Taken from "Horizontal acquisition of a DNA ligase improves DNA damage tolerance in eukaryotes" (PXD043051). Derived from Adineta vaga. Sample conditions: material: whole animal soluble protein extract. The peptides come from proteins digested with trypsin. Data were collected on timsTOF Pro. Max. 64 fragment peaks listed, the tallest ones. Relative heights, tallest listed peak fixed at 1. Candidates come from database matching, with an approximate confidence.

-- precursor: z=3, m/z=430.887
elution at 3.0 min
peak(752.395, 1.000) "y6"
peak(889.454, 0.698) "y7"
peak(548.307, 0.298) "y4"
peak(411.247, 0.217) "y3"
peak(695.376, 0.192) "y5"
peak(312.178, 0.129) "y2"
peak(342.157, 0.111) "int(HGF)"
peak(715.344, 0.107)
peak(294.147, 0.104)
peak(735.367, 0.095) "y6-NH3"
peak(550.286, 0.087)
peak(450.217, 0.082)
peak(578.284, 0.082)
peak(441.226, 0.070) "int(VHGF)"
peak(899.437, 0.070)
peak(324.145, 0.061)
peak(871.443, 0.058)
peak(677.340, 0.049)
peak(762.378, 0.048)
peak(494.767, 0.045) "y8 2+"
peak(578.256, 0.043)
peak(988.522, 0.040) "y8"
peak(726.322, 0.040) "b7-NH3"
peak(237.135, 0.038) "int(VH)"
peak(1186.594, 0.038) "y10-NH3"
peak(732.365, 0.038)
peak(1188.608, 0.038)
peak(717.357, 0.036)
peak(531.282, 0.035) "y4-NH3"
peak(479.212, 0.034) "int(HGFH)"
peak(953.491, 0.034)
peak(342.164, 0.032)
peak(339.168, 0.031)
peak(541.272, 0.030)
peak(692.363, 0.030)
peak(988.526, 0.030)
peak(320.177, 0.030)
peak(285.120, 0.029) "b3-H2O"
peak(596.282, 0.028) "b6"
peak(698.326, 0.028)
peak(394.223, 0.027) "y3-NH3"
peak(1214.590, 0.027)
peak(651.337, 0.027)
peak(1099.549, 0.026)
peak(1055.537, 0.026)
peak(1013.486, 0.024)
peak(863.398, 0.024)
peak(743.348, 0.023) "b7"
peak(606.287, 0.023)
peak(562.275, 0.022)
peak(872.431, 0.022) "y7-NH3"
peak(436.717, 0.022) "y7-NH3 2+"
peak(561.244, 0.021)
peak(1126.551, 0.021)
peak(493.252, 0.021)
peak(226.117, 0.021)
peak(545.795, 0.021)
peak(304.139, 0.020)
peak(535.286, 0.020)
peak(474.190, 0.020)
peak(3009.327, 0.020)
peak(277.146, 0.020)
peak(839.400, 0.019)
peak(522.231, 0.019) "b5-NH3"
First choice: SNTVHGFHVHR
Match probability: 99%
Competing matches: nothing close
Molecular formula: C56H83N21O15
Explained intensity: 67%
Bond coverage: 7 of 10
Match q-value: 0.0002
Observed mass: 1289.639 Da